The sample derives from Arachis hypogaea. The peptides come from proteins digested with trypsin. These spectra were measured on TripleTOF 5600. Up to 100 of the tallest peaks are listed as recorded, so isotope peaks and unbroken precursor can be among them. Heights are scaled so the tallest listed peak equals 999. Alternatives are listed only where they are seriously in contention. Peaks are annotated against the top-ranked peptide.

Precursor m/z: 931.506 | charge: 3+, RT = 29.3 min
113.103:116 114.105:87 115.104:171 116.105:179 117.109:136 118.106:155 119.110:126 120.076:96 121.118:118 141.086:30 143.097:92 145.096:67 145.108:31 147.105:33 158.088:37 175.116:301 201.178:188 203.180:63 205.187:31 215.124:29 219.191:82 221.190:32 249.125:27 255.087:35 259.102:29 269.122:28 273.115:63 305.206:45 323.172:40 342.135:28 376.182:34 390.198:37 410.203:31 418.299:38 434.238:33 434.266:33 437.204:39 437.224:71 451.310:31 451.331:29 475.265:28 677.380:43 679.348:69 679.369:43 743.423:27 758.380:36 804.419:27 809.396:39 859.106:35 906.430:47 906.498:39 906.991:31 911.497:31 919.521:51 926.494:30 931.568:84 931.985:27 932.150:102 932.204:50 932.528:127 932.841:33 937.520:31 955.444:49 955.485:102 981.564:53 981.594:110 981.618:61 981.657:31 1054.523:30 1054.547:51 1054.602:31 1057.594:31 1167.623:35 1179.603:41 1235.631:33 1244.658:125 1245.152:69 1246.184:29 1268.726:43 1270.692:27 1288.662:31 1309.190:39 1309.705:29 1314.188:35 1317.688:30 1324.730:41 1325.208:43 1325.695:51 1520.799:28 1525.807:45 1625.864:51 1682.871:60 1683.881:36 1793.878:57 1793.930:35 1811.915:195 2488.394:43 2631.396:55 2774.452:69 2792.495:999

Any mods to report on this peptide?
Yes, namely an iTRAQ 8-plex tag on the N-terminus and an iTRAQ 8-plex tag on K2.

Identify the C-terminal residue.
Arginine, written R.

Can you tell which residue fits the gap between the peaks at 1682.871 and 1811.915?
It works out to 129.044, which fits glutamate (E) (residue mass 129.043).

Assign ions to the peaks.
175.116: y1 +R, 437.224: y3 +FD, 679.348: y5 +IE, 955.444: y7 +FE, 1054.523: y8 +V, 1167.623: y9 +L, 1682.871: y13, 1811.915: y14 +E, 906.430: y14^2+, 434.266: b1 +(itraq8)-E, 981.594: b3 +K(itraq8)D, 1625.864: b8, 919.521: b10^2+ +LV, 1057.594: b12^2+ +FE, 273.115: y2-NH3, 1793.878: y14-H2O, 804.419: b8-H2O^2+, 2792.495: parent, 677.380: int(K(itraq8)DE), 113.103: reporter ion, 114.105: reporter ion, 115.104: reporter ion, 116.105: reporter ion, 117.109: reporter ion, 118.106: reporter ion, 119.110: reporter ion, 121.118: reporter ion, 1683.881: y13 iso1

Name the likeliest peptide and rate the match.
(itraq8)-EK(itraq8)DEREETLVFEIEFDR
Confidence in the match: firm, 99%
Alternatives: n/a

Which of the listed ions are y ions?
y1, y3, y5, y7, y8, y9, y13 and y14.

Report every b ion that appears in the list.
b1, b3, b8, b10 and b12.

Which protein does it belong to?
Tyrosinase copper-binding domain-containing protein (Ahy_B03g063269, A0A444ZWU6), residues 464 to 480.